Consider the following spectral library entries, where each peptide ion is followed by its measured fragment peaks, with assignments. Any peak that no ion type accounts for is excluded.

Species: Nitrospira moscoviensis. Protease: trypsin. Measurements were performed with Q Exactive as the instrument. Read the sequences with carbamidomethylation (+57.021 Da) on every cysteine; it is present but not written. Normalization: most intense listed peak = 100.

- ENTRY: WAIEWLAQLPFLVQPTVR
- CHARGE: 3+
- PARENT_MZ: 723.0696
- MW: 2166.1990
Product m/z	Rel. Int.	Ion
1056.610	100	y9
472.286	49	y4
699.412	49	y6
217.132	44	int PF-CO
812.497	34	y7
245.127	33	int PF
600.343	29	y5
358.211	25	y3-NH3
959.561	22	y8
175.117	16	y1
686.325	16	b5
258.122	15	b2
500.251	14	b4
200.101	12	int AQ
528.811	12	y9++
159.091	12	W immonium
371.206	11	b3
998.502	10	b8
455.263	10	y4-NH3
799.410	9	b6
230.128	8	a2
313.185	8	int LAQ
583.320	8	y5-NH3
429.209	7	int IEW
300.169	7	int WL
316.126	7	int EW
228.132	6	y4-NH3++
1169.689	6	y10
185.128	6	int AI
585.332	5	int PFLVQ
482.239	5	b4-H2O
375.233	5	y3
457.277	5	int PFLV
242.148	5	int QL
274.184	4	y2
Probability: 99%

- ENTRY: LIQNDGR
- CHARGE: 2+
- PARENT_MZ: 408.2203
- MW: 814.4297
Product m/z	Rel. Int.	Ion
86.097	100	L/I immonium
199.180	41	a2
589.261	24	y5
232.139	20	y2
175.118	20	y1
286.131	11	y5-H2O++
101.071	10	Q immonium
572.239	9	y5-NH3
461.210	8	y4
Probability: 95%

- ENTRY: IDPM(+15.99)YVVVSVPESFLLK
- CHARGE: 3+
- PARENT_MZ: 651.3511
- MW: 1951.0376
Product m/z	Rel. Int.	Ion
833.471	100	y7
735.334	51	b6
507.225	38	int PM(+15.99)YV
417.240	37	y7++
408.157	30	int PM(+15.99)Y
606.295	28	int PM(+15.99)YVV
229.117	23	b2
574.286	21	int PESFL
314.134	19	int PES
136.075	17	Y immonium
607.384	16	y5
461.203	15	int PESF
147.112	14	y1
348.191	13	int SFL
201.123	12	a2
687.370	11	int PESFLL
636.271	11	b5
523.181	10	int DPM(+15.99)Y
296.123	10	int PES-H2O
520.347	9	y4
373.281	8	y3
Probability: 99%

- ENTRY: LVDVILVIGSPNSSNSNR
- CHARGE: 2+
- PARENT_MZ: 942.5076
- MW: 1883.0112
Product m/z	Rel. Int.	Ion
1019.444	100	y10
1132.537	60	y11
328.185	53	b3
540.338	46	b5
441.268	40	int DVIL
427.254	36	b4
875.396	35	y8
1344.685	29	y13
962.429	26	y9
653.423	24	b6
1231.591	23	y12
213.159	19	b2
175.118	18	y1
326.243	15	int VIL
185.165	15	a2
399.258	14	a4
439.326	13	int ILVI
314.169	11	int VDV
Probability: 99%